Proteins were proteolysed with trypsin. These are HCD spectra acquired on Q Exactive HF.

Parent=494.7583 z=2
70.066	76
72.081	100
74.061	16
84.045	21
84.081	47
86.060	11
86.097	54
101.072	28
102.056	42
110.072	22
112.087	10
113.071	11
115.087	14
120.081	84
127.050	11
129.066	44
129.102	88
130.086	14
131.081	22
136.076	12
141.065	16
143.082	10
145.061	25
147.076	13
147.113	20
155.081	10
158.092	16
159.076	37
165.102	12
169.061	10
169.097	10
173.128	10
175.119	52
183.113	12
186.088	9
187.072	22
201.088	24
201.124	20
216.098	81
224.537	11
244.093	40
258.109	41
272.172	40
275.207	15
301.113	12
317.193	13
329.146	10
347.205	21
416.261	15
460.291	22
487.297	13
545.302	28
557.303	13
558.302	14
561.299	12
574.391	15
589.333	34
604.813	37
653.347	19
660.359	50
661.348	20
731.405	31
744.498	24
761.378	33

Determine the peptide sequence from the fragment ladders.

The precursor ion at m/z 494.7583 carries charge 2+, so its neutral mass is 987.502 Da.

y series read C-terminus first; origin at water plus a proton (19.018):
y1 175.119: +156.101 = R
y3 347.205: +172.086 = possibly A + T (order not shown)
y4 460.291: +113.086 = L/I
y5 589.333: +129.042 = E
y7 731.405: +142.072 = tentatively A + A
MH+ exceeds the last y ion by 257.10, corresponding to possibly A + W, or E + Q (order not shown)

From a start of one proton (1.007), the b ions read from the N-terminal end:
b? 129.066: +128.059 = possibly Q, or A + G (order not shown)
b? 258.109: +129.043 = E
b? 329.146: +71.037 = A

From b 329.146, y 589.333 and the neutral mass: 71.04 = A

Partial sequence: {128.059}EAAEL{172.086}R. Mass does not tell L from I, so L stands for either.

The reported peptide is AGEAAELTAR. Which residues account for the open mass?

128.059: AG, 128.059 by calculation
172.086: TA, 172.085 by calculation
Its calculated mass is 987.499 Da, and the precursor gives 987.502.

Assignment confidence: 98%
Identified fragments: 74.061 = Imm-T, 84.045 = Imm-E-H2O, 86.097 = Imm-L/I, 101.072 = a2+, 102.056 = Imm-E, 112.087 = Imm-R-NH3, 129.066 = b2+, 158.092 = y1-NH3+, 175.119 = y1+, 258.109 = b3+, 329.146 = b4+, 347.205 = y3+, 460.291 = y4+, 589.333 = y5+, 731.405 = y7+